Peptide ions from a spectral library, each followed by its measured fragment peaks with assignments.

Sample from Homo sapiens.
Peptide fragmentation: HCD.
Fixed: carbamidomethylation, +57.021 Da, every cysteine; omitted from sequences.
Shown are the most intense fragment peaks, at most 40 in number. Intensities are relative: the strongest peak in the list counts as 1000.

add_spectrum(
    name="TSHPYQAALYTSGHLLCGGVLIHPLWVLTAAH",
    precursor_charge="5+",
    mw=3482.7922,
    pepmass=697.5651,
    peakList=[(110.072,1000,"Imm-H"),(133.086,224),(136.076,736,"Imm-Y"),(156.077,840,"y1"),(159.092,72,"Imm-W"),(177.112,106),(227.114,175,"y2"),(235.120,79,"HP internal"),(237.122,77),(249.160,74),(251.150,85,"HL internal"),(298.151,96,"y3"),(302.148,77),(308.135,78,"b3-H2O"),(326.146,153,"b3"),(357.664,129,"b6++"),(389.183,98,"PYQ internal"),(393.183,133,"b7++"),(399.198,124,"y4"),(428.700,163,"b8++"),(512.283,125,"y5"),(572.816,72,"y10++"),(659.312,90),(714.318,188,"b6"),(751.416,93),(784.764,110,"y22+++"),(785.344,355),(786.361,158),(797.432,101,"y7"),(839.112,131,"y23+++"),(839.458,160),(856.395,553,"b8"),(872.473,129,"y16++"),(929.011,80,"y17++"),(929.518,100,"y17++ M+1"),(969.478,221,"b9"),(1007.570,351,"y9"),(1144.625,97,"y10"),(1145.619,111,"y10 M+1"),(1371.723,85)]
)
Certainty: 99%